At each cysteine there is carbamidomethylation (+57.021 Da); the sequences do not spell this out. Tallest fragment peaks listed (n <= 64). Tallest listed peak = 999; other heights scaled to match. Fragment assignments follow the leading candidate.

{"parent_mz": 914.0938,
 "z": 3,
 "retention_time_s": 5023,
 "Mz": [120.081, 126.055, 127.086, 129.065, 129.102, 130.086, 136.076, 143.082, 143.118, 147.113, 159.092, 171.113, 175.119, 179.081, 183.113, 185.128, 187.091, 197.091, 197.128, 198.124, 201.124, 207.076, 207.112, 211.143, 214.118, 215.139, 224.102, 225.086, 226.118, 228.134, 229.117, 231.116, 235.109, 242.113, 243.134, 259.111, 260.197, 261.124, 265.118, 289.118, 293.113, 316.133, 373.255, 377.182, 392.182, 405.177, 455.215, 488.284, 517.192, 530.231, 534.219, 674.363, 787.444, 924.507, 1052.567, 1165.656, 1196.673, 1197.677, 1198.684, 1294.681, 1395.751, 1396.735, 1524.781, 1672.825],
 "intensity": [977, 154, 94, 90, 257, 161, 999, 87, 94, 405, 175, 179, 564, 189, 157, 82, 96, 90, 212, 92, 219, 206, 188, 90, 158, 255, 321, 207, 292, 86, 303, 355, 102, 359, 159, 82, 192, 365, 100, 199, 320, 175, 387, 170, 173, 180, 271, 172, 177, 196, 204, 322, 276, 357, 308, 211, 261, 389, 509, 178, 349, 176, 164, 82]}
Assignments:
y1 175.119
y3 373.255
y4 488.284
y5 674.363
y6 787.444
y7 924.507
y8 1052.567
y9 1165.656
y10 1294.681
y11 1395.751
y12 1524.781
b2 242.113
b3 405.177
b4 534.219
b2-H2O 224.102
b2-NH3 225.086
b4-NH3 517.192
a1 143.082
a2 214.118
a3 377.182
internal EV-CO 201.124
internal AY-CO 207.112
internal EI-CO 215.139
internal EV 229.117
internal VM 231.116
internal AY 235.109
internal EI 243.134
internal YE-CO 265.118
internal YE 293.113
internal YEV 392.182
imm F 120.081
imm Y 136.076
imm W 159.092
Suggested sequence: [Acetyl]-QAYEVMMSSFETEIQHLWDVVR
How sure: highly likely, 85%
Lower-ranked matches: none found
Monoisotopic mass: 2739.2673 Da; Mass error: -2.8 ppm; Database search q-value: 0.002; Species: Treponema denticola; Order taken from the database: Q1-A2, V5-F10

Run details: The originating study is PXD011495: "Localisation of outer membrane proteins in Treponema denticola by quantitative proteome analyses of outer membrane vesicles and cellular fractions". The sample was taken from Treponema denticola ATCC 35405. Digestion protease: trypsin. Instrument for these spectra: Q Exactive.